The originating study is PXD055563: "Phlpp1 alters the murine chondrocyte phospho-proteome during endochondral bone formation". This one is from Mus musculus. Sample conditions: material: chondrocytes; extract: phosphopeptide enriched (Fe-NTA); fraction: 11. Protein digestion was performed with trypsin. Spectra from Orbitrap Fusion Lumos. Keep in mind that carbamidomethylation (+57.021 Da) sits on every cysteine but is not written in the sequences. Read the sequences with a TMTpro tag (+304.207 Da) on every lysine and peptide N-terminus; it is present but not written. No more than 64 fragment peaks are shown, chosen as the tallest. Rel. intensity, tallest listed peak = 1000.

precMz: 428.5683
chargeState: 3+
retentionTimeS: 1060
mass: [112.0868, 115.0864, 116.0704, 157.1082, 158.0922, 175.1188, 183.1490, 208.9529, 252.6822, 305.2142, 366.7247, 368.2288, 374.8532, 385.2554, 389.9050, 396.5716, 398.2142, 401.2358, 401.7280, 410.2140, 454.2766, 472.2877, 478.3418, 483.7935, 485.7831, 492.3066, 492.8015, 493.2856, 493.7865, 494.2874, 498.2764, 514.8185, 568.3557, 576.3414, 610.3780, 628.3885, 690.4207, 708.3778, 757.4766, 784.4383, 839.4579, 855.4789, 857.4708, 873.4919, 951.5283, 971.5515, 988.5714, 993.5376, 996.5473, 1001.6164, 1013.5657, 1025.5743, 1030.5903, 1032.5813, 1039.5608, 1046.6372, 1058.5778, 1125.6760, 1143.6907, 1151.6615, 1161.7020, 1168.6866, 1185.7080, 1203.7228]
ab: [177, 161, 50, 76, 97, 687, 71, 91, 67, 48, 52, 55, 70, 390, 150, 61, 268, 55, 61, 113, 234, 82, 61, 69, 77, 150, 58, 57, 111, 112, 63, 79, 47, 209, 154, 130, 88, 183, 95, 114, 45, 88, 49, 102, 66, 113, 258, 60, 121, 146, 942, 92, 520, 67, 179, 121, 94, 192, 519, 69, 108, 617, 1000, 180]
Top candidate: RDRS(ph)PIR (uncertain, 60%)
Peak assignments: 112.0868 imm(R-NH3); 157.1082 y1-H2O; 158.0922 y1-NH3; 175.1188 y1; 305.2142 tag ion; 366.7247 b3^2; 368.2288 y3-NH3; 385.2554 y3; 401.2358 b4-H3PO4^2; 454.2766 y4-H3PO4; 576.3414 b2; 610.3780 y5-H3PO4